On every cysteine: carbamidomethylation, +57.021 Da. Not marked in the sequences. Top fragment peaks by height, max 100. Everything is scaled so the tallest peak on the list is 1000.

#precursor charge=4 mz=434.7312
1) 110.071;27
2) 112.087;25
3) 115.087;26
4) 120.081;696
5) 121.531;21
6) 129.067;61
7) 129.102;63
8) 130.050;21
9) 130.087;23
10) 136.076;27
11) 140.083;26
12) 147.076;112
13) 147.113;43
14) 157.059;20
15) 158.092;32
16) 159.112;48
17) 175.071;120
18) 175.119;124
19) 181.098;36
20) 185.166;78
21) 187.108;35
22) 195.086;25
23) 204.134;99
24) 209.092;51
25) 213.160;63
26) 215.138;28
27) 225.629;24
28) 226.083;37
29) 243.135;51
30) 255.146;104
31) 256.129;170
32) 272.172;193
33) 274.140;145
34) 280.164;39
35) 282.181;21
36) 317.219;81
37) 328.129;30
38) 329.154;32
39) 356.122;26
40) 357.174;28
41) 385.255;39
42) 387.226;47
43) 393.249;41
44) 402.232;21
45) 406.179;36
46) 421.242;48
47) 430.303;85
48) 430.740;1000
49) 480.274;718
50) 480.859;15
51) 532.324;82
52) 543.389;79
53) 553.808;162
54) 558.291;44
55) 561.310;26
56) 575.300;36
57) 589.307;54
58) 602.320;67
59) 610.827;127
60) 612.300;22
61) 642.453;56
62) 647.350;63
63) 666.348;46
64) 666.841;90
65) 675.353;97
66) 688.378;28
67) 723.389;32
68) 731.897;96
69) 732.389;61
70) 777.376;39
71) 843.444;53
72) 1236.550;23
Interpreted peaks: 175.12 [y1 +R], 272.17 [y2 +P], 385.26 [y3 +L], 532.32 [y4 +F], 647.35 [y5 +D], 402.23 [y6++ +R], 430.74 [y7++ +G], 480.27 [y8++ +V], 553.81 [y9++ +F], 610.83 [y10++ +N], 675.35 [y11++ +E], 731.90 [y12++ +L], 175.07 [b2 +SS], 274.14 [b3 +V], 387.23 [b4 +L], 777.38 [b7 +ENF], 158.09 [y1-NH3], 255.15 [y2-NH3], 843.44 [y7-NH3], 602.32 [y10-NH3++], 666.35 [y11-H2O++], 666.84 [y11-NH3++], 157.06 [b2-H2O], 256.13 [b3-H2O], 612.30 [b6-H2O], 147.08 [a2], 159.11 [int. SV-CO], 185.17 [int. VL-CO], 187.11 [int. SV], 213.16 [int. VL], 215.14 [int. LE-CO], 243.14 [int. LE], 329.15 [int. GRD], 357.17 [int. LEN], 112.09 [immonium R-NH3], 120.08 [immonium F]
Sequences that fit: {"SSVLENFVGRDFLPR": 0.99}
Mods: none | Explained intensity: 77% | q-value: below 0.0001 | Neutral mass: 1734.896 Da

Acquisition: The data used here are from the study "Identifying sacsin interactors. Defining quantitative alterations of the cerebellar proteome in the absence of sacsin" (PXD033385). Organisms in this study: Homo sapiens and Mus musculus. Sample conditions: strain: C57BL/6; material: cerebellum; genotype: Sacs knockout; extract: whole tissue lysate (8 M urea); method: Orbitrap Exploris 480. The digest was prepared with trypsin. Tandem mass spectra were obtained by HCD.